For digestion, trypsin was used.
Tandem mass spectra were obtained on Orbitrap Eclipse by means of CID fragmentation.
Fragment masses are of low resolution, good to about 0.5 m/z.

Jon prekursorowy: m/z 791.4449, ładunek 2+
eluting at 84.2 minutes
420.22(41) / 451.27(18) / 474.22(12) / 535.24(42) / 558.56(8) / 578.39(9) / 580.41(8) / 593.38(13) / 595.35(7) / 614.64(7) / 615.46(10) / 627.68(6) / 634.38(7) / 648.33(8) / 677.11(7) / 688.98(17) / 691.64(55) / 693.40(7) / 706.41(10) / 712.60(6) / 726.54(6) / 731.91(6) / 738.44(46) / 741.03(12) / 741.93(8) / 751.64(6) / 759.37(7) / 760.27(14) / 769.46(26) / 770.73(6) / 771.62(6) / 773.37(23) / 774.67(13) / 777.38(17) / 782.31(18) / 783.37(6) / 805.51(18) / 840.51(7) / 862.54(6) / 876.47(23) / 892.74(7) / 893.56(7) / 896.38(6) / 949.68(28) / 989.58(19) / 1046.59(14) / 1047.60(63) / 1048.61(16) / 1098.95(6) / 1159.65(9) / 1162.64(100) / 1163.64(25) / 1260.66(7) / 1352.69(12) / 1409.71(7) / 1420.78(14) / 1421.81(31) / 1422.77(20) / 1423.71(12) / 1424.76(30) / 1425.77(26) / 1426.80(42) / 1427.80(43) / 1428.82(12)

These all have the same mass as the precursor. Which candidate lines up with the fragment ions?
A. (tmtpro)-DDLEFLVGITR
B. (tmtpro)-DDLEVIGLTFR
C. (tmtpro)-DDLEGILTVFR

Final answer: B, (tmtpro)-DDLEVIGLTFR.

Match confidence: 99%
Matched peaks: 420.22 -> b1, 535.24 -> b2, 593.38 -> y5, 648.33 -> b3, 706.41 -> y6, 759.37 -> b4-18, 777.38 -> b4, 782.31 -> p-18(2+), 805.51 -> y7, 876.47 -> b5, 989.58 -> b6, 1046.59 -> b7, 1047.60 -> y9, 1048.61 -> y9 isotope, 1159.65 -> b8, 1162.64 -> y10, 1163.64 -> y10 isotope, 1260.66 -> b9